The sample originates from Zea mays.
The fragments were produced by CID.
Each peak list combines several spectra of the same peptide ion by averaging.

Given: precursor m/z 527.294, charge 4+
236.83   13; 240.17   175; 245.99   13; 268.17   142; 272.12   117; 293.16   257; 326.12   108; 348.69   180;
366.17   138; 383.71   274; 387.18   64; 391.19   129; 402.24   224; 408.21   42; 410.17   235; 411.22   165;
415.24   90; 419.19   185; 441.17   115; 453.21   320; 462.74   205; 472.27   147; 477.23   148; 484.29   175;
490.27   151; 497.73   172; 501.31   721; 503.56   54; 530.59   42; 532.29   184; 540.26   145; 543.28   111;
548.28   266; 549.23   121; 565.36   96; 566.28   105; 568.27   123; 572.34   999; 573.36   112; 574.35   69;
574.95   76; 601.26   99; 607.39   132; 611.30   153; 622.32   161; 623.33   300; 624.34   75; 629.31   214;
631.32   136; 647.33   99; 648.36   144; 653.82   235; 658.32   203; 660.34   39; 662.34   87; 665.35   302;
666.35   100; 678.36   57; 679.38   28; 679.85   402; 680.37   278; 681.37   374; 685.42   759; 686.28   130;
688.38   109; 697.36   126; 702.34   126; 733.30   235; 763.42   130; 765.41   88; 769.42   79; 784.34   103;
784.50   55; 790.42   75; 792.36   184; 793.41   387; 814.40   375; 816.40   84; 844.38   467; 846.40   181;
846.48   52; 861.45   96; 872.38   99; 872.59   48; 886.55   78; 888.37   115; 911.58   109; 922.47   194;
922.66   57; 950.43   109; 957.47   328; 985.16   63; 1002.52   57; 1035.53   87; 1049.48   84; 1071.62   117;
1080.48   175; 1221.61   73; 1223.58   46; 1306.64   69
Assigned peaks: {"402.24": "y3 +VQR", "501.31": "y4 +V", "572.34": "y5 +A", "685.42": "y6 +I", "784.50": "y7 +V", "1071.62": "y10 +ADT", "566.28": "b5", "665.35": "b6 +V", "793.41": "b7 +Q", "922.47": "b8 +E", "1035.53": "b9 +L", "1221.61": "b11 +AD", "611.30": "b11++", "484.29": "y4-NH3", "648.36": "y12-H2O++", "548.28": "b5-H2O", "647.33": "b6-H2O", "453.21": "b8-NH3++", "702.34": "b13-H2O++", "765.41": "a7", "366.17": "internal LHD", "387.18": "internal ADTV"}
Candidates: {"ILHDSVQELADTVIAVVQR": "near certain, 99%"}
Elemental formula: C92H156N26O30; Theoretical neutral mass: 2105.1481 Da; Intensity explained: 34%; Bonds covered: 11 of 18